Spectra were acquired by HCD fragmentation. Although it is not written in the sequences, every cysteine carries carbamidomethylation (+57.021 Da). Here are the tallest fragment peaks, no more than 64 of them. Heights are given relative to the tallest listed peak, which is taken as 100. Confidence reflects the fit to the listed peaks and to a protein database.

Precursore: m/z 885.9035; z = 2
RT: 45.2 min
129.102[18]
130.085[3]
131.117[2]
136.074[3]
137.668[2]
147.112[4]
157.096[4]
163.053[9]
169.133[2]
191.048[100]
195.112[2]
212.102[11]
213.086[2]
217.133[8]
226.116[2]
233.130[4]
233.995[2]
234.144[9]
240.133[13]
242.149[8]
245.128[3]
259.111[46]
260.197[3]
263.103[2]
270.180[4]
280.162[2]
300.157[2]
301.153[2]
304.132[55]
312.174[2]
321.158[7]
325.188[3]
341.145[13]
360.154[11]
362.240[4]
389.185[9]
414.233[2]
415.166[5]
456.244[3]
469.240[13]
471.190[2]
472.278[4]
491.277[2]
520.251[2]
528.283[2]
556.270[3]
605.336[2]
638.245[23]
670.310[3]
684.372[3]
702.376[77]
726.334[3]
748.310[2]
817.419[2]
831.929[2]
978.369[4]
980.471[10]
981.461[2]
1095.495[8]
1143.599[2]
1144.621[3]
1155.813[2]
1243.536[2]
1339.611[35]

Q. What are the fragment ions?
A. 129.10 [y1-18], 130.09 [y1-17], 136.07 [imm. Y], 147.11 [y1], 163.05 [a1], 191.05 [b1], 212.10 [int(PN)], 213.09 [int(DP)], 217.13 [int(PF-28)], 226.12 [int(QP)], 234.14 [y2], 240.13 [b2-64], 242.15 [int(LQ)], 245.13 [int(PF)], 263.10 [int(FD)], 304.13 [b2], 341.15 [int(PNE)], 360.15 [int(PFD)], 362.24 [y3], 415.17 [b3-17], 469.24 [int(PNEK)], 491.28 [y4], 556.27 [int(PNEKS)], 638.25 [int(PFDYD)], 670.31 [y11^2], 684.37 [y6-18], 702.38 [y6], 980.47 [y8], 1095.50 [y9], 1339.61 [y11]

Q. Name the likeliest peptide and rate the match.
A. {"(+43.01)-M(+15.99)LQPFDYDPNEKSK": "very high"}